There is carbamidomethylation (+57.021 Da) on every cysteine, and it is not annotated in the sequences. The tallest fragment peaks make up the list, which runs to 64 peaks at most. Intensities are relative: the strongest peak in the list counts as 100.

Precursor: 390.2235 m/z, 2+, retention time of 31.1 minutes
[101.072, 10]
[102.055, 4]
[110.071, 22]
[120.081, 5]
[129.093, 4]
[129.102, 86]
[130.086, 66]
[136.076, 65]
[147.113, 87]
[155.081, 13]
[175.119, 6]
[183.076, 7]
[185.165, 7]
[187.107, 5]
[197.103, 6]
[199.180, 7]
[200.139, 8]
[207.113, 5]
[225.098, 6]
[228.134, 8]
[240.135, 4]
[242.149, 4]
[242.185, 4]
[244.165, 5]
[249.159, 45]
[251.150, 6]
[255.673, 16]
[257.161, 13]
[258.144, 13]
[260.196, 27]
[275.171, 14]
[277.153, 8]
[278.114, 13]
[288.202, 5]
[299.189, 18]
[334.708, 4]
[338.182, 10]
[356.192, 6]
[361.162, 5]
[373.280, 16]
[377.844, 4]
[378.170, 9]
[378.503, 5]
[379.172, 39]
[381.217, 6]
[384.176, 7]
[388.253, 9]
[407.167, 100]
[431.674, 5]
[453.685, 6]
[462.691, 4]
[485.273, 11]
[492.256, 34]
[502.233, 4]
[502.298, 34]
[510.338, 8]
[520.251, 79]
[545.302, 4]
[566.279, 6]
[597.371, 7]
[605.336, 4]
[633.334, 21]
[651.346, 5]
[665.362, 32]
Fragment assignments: 147.113 y1 +K, 260.196 y2 +L, 373.280 y3 +L, 510.338 y4 +H, 255.673 y4(2+), 597.371 y5 +S, 299.189 y5(2+), 334.708 y6(2+) +A, 183.076 b2 +(-17.03)-QA, 407.167 b4 +SH, 520.251 b5 +L, 633.334 b6 +L, 129.102 y1-H2O, 130.086 y1-NH3, 242.185 y2-H2O, 155.081 a2, 379.172 a4, 492.256 a5, 605.336 a6, 381.217 prec-H2O(2+), 197.103 SH-CO internal, 225.098 SH internal, 251.150 HL internal, 338.182 SHL internal, 101.072 imm. Q, 110.071 imm. H
Best match: (-17.03)-QASHLLK - 0.99
PTMs: cyclisation to pyroglutamate on the N-terminus
Chemical formula: C35H58N10O10
Share of listed intensity explained: 64%
Bonds covered: 6 of 6
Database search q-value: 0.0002
Taxon: Marchantia polymorpha

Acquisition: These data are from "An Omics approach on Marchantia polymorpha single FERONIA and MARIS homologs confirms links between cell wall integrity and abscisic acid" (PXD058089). Material from Marchantia polymorpha was analysed. Experimental condition: run type: fraction series; material: thallus with rhizoids; pooled conditions: Tak-1, Tak-2, Mpfer-1, Mpmri-1; extract: strong cation exchange fractionation; fraction: SCX fraction 7. For digestion, trypsin was used. MS instrument: Q Exactive Plus | fragmentation: HCD.